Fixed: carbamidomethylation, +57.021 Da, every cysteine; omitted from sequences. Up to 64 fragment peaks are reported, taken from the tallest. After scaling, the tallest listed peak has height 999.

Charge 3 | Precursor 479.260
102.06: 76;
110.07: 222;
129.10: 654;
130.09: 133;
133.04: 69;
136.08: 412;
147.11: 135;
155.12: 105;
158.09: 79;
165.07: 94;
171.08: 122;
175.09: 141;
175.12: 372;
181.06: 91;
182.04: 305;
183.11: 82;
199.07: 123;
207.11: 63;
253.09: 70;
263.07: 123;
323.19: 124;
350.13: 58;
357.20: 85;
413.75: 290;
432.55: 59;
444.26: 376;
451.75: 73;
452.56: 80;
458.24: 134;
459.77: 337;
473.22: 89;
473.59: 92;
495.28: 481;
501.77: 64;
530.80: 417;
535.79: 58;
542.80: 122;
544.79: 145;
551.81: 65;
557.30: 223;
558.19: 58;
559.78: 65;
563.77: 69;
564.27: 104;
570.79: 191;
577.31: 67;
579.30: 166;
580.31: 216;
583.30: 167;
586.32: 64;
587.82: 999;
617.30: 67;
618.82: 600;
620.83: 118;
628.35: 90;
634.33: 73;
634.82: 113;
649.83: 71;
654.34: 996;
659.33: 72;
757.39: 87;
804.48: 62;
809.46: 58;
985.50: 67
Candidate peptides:
1) KAAYDIEVNTRR 99%
Elemental formula: C61H102N20O20 | Theoretical neutral mass: 1434.7579 Da | Share of listed intensity explained: 32% | Protein match: Flotillin-1 (FLOT1, O75955) | Protein positions: 220-231 | Organism: Homo sapiens | Precursor neutral mass: 1434.758 Da | Residues the ladder does not order: I6-E7, V8-R11
Labelled peaks: 175.12: y1, 323.19: y5++, 444.26: y7++, 501.77: y8++, 583.30: y9++, 618.82: y10++, 654.34: y11++, 158.09: y1-NH3, 628.35: y5-NH3, 757.39: y6-NH3, 985.50: y8-NH3, 183.11: b2-NH3, 350.13: int. AYD, 102.06: imm. E, 136.08: imm. Y

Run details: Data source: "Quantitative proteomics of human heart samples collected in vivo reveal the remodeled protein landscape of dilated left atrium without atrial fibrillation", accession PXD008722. Sample source (organism): Homo sapiens. Sample details: material: right atrium biopsy; clinical group: mitral valve regurgitation; fraction: 3. The peptides result from digestion with trypsin. Setup: Q Exactive, HCD.